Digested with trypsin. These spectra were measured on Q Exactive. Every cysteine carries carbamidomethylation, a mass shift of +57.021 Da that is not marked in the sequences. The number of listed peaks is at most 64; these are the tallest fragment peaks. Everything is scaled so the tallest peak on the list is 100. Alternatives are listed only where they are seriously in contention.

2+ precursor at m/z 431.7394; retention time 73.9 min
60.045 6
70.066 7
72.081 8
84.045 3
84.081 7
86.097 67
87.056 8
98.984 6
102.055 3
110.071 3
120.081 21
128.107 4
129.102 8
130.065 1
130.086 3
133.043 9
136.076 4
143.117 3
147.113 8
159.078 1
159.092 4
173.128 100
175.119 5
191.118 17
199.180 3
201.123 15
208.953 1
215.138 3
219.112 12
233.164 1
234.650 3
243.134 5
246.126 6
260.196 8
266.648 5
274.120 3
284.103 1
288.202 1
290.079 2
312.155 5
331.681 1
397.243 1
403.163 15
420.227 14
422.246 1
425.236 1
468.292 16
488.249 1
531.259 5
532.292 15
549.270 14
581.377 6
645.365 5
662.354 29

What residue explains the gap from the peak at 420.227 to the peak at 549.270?
The gap is 129.043, which matches glutamate (E), residue mass 129.043.

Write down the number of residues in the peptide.
Its length is 7 residues.

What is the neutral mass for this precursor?
Result 861.464 Da; calc: (m/z − 1.00728) × 2.

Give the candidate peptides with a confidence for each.
SLLECLK, probability 0.99

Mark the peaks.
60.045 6 a1
70.066 7 none
72.081 8 none
84.045 3 imm. E-H2O
84.081 7 imm. K-NH3
86.097 67 imm. L/I
87.056 8 none
98.984 6 none
102.055 3 imm. E
110.071 3 none
120.081 21 none
128.107 4 none
129.102 8 y1-H2O
130.065 1 none
130.086 3 y1-NH3
133.043 9 imm. C(cam)
136.076 4 none
143.117 3 none
147.113 8 y1
159.078 1 none
159.092 4 none
173.128 100 a2
175.119 5 none
191.118 17 none
199.180 3 none
201.123 15 b2
208.953 1 none
215.138 3 int LE-CO
219.112 12 none
233.164 1 none
234.650 3 none
243.134 5 int LE
246.126 6 int CL-CO
260.196 8 y2
266.648 5 none
274.120 3 int CL
284.103 1 none
288.202 1 none
290.079 2 int EC
312.155 5 none
331.681 1 y5++
397.243 1 none
403.163 15 int LEC
420.227 14 y3
422.246 1 none
425.236 1 b4-H2O
468.292 16 none
488.249 1 none
531.259 5 y4-H2O
532.292 15 none
549.270 14 y4
581.377 6 none
645.365 5 none
662.354 29 y5

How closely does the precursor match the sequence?
m/z (calc) = 431.7388; error = +1.5 ppm.

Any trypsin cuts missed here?
No.

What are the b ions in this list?
b2.

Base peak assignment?
Ion: a2. m/z: 173.128. Corresponds to the first 2 residues (SL), charge 1+, minus CO.